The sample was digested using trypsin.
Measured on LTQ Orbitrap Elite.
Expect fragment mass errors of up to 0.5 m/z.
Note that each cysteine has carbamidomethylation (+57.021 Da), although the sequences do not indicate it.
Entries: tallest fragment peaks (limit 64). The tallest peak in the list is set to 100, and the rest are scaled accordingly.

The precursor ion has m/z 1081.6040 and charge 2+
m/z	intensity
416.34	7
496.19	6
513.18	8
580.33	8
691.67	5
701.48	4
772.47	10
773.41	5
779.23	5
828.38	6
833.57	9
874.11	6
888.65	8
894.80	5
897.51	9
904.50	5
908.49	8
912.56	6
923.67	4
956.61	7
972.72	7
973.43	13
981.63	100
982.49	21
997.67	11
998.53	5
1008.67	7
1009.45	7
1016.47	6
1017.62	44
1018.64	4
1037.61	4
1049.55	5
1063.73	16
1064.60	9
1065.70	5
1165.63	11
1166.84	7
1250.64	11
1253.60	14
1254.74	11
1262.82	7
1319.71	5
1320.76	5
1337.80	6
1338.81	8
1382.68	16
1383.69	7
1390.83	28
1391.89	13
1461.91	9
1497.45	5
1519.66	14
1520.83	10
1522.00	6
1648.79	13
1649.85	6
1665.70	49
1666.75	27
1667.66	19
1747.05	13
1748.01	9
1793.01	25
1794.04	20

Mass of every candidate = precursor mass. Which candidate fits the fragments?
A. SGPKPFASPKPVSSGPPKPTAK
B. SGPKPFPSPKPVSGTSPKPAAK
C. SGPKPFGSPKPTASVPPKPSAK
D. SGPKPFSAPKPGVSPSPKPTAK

D, namely SGPKPFSAPKPGVSPSPKPTAK. The number of matched b and y ions is 13 for A, 7 for B, 6 for C and 18 for D.

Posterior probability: 0.99
Peak annotations: [(416.34, "y4"), (912.56, "y9"), (1165.63, "y12"), (1390.83, "y14"), (1461.91, "y15"), (1793.01, "y18"), (701.48, "b7"), (772.47, "b8"), (997.67, "b10"), (1250.64, "b13"), (1337.80, "b14"), (1747.05, "b18"), (1319.71, "b14-H2O"), (773.41, "b8 13C"), (998.53, "b10 13C"), (1391.89, "y14 13C"), (1748.01, "b18 13C"), (1794.04, "y18 13C")]